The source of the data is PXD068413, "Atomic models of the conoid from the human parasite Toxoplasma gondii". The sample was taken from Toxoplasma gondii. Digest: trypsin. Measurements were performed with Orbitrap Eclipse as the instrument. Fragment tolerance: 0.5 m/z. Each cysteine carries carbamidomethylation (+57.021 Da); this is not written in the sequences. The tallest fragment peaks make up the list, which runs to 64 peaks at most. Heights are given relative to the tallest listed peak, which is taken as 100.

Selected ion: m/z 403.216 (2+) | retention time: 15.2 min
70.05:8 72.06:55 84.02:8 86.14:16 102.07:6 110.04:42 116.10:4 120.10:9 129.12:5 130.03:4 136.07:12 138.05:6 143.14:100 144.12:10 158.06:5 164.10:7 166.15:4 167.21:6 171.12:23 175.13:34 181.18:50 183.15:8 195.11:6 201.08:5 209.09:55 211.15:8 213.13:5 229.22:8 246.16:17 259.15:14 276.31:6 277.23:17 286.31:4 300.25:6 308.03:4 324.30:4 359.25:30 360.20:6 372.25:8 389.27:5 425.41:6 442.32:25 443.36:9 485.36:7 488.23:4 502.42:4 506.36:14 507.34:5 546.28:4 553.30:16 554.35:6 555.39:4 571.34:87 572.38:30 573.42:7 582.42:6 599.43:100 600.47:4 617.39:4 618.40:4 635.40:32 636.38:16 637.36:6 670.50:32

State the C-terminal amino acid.
Arginine, R.

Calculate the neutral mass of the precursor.
804.417 Da, obtained as 2 × (m/z − 1.00728).

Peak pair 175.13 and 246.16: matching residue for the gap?
The distance between the peaks is 71.03, which fits the residue mass of alanine (A), 71.04.

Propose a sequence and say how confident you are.
AVEM(+15.99)LAR
Estimated confidence: firm

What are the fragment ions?
a2 = 143.14, imm V = 72.06, y1 = 175.13, y5 = 635.40, y3 = 359.25, b2 = 171.12, y2 = 246.16, y5 M+1 = 636.38, imm L/I = 86.14, y4 = 506.36, y2-NH3 = 229.22, y3 M+1 = 360.20, b3 = 300.25, y4 M+1 = 507.34, y1-NH3 = 158.06, y5-H2O = 617.39, y4-H2O = 488.23

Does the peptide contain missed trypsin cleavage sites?
None were missed.

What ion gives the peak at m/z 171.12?
The identity of the m/z 171.12 peak is b2: the first 2 residues (AV), charge 1+.